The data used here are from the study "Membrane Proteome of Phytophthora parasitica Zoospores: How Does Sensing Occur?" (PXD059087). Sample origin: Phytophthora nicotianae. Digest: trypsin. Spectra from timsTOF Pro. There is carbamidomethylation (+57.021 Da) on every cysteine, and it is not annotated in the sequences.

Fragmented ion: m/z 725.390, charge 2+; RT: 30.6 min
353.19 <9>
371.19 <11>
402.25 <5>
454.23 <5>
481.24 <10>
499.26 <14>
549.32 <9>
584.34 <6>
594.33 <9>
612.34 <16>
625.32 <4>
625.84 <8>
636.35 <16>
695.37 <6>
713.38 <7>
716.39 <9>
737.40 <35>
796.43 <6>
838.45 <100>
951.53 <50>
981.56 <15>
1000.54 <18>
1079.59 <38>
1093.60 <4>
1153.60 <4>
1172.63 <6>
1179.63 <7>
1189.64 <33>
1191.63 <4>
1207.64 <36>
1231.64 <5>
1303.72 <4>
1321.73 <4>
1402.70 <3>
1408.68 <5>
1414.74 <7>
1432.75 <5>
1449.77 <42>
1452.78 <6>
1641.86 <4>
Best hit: ELQQLTTSFGGLR
Est. probability: 99%
PTMs: none; Matched intensity: 80%; Bond coverage: 8 of 12; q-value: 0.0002
Fragment assignments: b3-18 at 353.19, b3 at 371.19, y4 at 402.25, b4-18 at 481.24, b4 at 499.26, y5 at 549.32, a5 at 584.34, b5-18 at 594.33, b5 at 612.34, y6 at 636.35, b6-18 at 695.37, b6 at 713.38, precursor-18^2 at 716.39, y7 at 737.40, b7-18 at 796.43, y8 at 838.45, y9 at 951.53, y10 at 1079.59, y11-18 at 1189.64, y11 at 1207.64, precursor at 1449.77